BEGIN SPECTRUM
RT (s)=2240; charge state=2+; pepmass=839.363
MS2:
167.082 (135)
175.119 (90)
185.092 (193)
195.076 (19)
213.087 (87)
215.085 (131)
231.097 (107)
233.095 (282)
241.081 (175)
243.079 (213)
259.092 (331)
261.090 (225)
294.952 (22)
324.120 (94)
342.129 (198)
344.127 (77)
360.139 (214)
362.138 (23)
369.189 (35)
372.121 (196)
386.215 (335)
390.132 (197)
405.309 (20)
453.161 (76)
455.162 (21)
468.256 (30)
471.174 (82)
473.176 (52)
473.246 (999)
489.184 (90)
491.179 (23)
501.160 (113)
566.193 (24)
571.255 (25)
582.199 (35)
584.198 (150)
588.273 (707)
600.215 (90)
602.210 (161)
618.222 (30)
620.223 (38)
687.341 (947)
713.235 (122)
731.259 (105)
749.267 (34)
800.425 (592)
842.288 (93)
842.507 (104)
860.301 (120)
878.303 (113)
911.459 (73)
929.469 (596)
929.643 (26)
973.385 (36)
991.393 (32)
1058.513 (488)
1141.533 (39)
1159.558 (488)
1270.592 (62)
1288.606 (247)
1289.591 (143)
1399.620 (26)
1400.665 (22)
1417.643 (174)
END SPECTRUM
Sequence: EMEETEEIVDSPNR 0.99
Formula: C67H108N18O30S
Calculated mass: 1676.7199 Da
Taxon: Homo sapiens
Measured neutral mass: 1676.711 Da
Stretches of unproven order: E1-M2, P12-N13
Ion assignments:
* 167.082 = SP-H2O internal
* 175.119 = y1
* 185.092 = SP internal
* 213.087 = ET-H2O internal
* 231.097 = ET internal
* 233.095 = a2
* 241.081 = EE-H2O internal
* 243.079 = b2-H2O
* 259.092 = EE internal
* 261.090 = b2
* 342.129 = EET-H2O internal
* 360.139 = EET internal
* 362.138 = a3
* 369.189 = y3-NH3
* 372.121 = b3-H2O
* 386.215 = y3
* 390.132 = b3
* 473.246 = y4
* 489.184 = EETE internal
* 491.179 = MEET internal
* 501.160 = b4-H2O
* 588.273 = y5
* 602.210 = b5-H2O
* 620.223 = b5
* 687.341 = y6
* 731.259 = b6-H2O
* 749.267 = b6
* 800.425 = y7
* 860.301 = b7-H2O
* 878.303 = b7
* 911.459 = y8-H2O
* 929.469 = y8
* 973.385 = b8-H2O
* 991.393 = b8
* 1058.513 = y9
* 1159.558 = y10
* 1270.592 = y11-H2O
* 1288.606 = y11
* 1417.643 = y12

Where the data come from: The material is from Homo sapiens. The protease used was trypsin. The spectra were recorded with HCD fragmentation.